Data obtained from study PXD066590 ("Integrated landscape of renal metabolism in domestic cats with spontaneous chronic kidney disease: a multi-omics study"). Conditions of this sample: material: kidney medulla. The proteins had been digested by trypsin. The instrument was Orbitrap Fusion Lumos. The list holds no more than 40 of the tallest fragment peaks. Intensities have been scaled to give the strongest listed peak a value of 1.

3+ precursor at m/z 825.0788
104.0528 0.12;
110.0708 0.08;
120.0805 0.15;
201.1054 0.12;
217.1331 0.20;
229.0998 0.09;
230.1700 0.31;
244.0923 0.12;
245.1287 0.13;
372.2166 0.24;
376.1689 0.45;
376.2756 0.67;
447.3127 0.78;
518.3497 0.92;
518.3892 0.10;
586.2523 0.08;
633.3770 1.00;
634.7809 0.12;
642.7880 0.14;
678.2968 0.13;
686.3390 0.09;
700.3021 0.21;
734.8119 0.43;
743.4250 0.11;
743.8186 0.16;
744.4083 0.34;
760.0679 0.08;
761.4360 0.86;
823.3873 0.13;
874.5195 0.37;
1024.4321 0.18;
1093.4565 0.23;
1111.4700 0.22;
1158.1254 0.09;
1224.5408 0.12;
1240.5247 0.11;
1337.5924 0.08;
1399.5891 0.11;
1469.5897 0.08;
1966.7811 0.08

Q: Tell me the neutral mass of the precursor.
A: In daltons, 2472.215, from (m/z − 1.00728) × 3.

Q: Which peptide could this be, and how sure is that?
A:
1. MPFPVNHGTSSEDSLLQDAAK(tmt) [confident]

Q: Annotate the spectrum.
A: {"104.0528": "imm. M", "110.0708": "imm. H", "120.0805": "imm. F", "201.1054": "a2", "217.1331": "PF-CO internal", "229.0998": "b2", "230.1700": "tag ion", "244.0923": "QD internal", "245.1287": "PF internal", "372.2166": "y5-H2O²⁺", "376.1689": "b3", "376.2756": "y1", "447.3127": "y2", "518.3497": "y3", "633.3770": "y4", "642.7880": "b12²⁺", "686.3390": "b6", "700.3021": "b13²⁺", "734.8119": "b14-H2O²⁺", "743.4250": "y5-H2O", "743.8186": "b14²⁺", "744.4083": "y5-NH3", "761.4360": "y5", "823.3873": "b7", "874.5195": "y6", "1399.5891": "b13", "1469.5897": "b14-NH3"}